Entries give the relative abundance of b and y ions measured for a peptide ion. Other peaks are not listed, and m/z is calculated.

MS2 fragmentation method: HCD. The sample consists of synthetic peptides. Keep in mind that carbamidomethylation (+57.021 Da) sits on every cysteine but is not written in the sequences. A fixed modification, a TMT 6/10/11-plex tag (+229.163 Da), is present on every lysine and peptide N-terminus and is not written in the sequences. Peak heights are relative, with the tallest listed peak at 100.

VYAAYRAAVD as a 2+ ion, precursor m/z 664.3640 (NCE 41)
134.04 : 2 = y1; 233.11 : 12 = y2; 304.15 : 7 = y3; 329.24 : 62 = b1; 375.19 : 9 = y4; 477.27 : 32 = b6++; 492.30 : 38 = b2; 512.79 : 8 = b7++
531.29 : 7 = y5; 548.31 : 13 = b8++; 563.34 : 58 = b3; 597.85 : 3 = b9++; 634.38 : 100 = b4; 694.35 : 5 = y6; 765.39 : 7 = y7; 797.44 : 25 = b5
836.43 : 11 = y8; 999.49 : 24 = y9

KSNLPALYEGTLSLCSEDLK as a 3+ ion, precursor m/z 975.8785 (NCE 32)
376.28 : 45 = y1; 394.76 : 12 = b3++; 451.30 : 32 = b4++; 489.36 : 46 = y2; 490.75 : 6 = y6++; 499.82 : 8 = b5++; 535.34 : 71 = b6++; 547.29 : 3 = y7++
587.43 : 5 = b1; 591.88 : 100 = b7++; 604.39 : 24 = y3; 673.42 : 51 = b8++; 733.43 : 17 = y4; 737.94 : 63 = b9++; 766.45 : 35 = b10++; 788.50 : 11 = b3
816.97 : 60 = b11++; 820.46 : 50 = y5; 873.51 : 17 = b12++; 901.59 : 27 = b4; 917.03 : 19 = b13++; 973.57 : 3 = b14++; 980.49 : 55 = y6; 1069.68 : 10 = b6
1093.58 : 20 = y7; 1180.61 : 39 = y8; 1182.76 : 6 = b7; 1293.69 : 11 = y9; 1345.82 : 4 = b8; 1451.76 : 7 = y11; 1474.87 : 3 = b9

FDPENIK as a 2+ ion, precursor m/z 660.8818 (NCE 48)
376.28 : 45 = y1; 377.24 : 35 = b1; 489.36 : 13 = y2; 492.27 : 100 = b2; 589.32 : 3 = b3; 603.40 : 10 = y3; 718.36 : 7 = b4; 732.45 : 4 = y4
829.50 : 11 = y5; 832.40 : 7 = b5

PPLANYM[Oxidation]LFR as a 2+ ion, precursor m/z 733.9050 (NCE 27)
175.12 : 100 = y1; 322.19 : 12 = y2; 327.22 : 19 = b1; 435.27 : 9 = y3; 537.36 : 19 = b3; 608.40 : 25 = b4; 722.44 : 36 = b5; 885.50 : 24 = b6
930.45 : 9 = y7; 1032.54 : 26 = b7; 1140.59 : 50 = y9; 1145.62 : 14 = b8

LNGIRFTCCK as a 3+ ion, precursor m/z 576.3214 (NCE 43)
343.25 : 78 = b1; 348.67 : 6 = y3++; 376.28 : 100 = y1; 392.26 : 15 = b5++; 457.30 : 37 = b2; 514.32 : 88 = b3; 516.31 : 2 = b7++; 536.31 : 54 = y2
596.33 : 5 = b8++; 627.40 : 27 = b4; 635.83 : 6 = y8++; 676.34 : 4 = b9++; 696.34 : 39 = y3; 797.38 : 25 = y4; 944.45 : 19 = y5

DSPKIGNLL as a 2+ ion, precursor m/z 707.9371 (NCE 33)
245.19 : 3 = y2; 345.20 : 66 = b1; 432.23 : 29 = b2; 443.77 : 24 = b4++; 492.33 : 1 = y7++; 500.32 : 42 = b5++; 528.83 : 17 = b6++; 529.33 : 9 = y5
585.85 : 100 = b7++; 642.39 : 96 = b8++; 983.65 : 11 = y7; 1056.65 : 1 = b6; 1070.68 : 18 = y8; 1170.69 : 1 = b7

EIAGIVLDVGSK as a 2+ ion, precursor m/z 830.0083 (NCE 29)
359.21 : 50 = b1; 376.28 : 25 = y1; 472.30 : 50 = b2; 520.33 : 50 = y3; 543.33 : 50 = b3; 600.36 : 25 = b4; 619.40 : 100 = y4; 713.44 : 75 = b5
734.42 : 50 = y5; 812.51 : 75 = b6; 847.51 : 50 = y6; 925.59 : 25 = b7; 946.58 : 75 = y7; 1040.62 : 100 = b8; 1116.68 : 50 = y9; 1187.72 : 50 = y10
1300.80 : 25 = y11

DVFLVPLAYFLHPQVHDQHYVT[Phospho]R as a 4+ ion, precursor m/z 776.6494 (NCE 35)
175.12 : 6 = y1; 345.20 : 2 = b1; 444.27 : 11 = b2; 591.33 : 53 = b3; 704.42 : 100 = b4; 730.33 : 2 = y11++; 803.49 : 81 = b5; 1084.66 : 4 = b8
1111.10 : 4 = b17++; 1151.05 : 5 = y18++; 1459.65 : 2 = y11